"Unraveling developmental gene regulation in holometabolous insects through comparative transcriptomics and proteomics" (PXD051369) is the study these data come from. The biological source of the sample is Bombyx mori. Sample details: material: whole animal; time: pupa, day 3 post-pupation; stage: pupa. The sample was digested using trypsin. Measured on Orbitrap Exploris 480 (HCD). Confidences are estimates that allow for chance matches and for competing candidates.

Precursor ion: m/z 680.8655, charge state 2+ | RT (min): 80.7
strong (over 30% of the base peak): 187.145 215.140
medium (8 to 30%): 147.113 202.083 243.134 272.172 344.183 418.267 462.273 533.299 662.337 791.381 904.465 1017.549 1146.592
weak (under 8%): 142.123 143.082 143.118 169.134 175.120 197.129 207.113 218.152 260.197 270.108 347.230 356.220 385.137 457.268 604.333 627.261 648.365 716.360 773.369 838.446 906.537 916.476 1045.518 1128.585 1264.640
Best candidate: TIELIEEDASIK
Estimated probability: 99%
Elemental formula: C59H101N13O23
Calculated monoisotopic mass: 1359.7133 Da
Precursor error: +2.3 ppm
Intensity explained: 75%
From protein: beta-mannosidase (A0A8R1WI97)
Position in protein: 332-343
Protein's organism: Bombyx mori
Measured neutral mass: 1359.716 Da
Fragment annotation: 147.11 = y(1); 260.20 = y(2); 347.23 = y(3); 418.27 = y(4); 533.30 = y(5); 662.34 = y(6); 791.38 = y(7); 904.47 = y(8); 1017.55 = y(9); 1146.59 = y(10); 215.14 = b(2); 344.18 = b(3); 457.27 = b(4); 773.37 = y(7)-H2O; 1128.59 = y(10)-H2O; 197.13 = b(2)-H2O; 187.15 = a(2); 243.13 = IE internal; 356.22 = IEL internal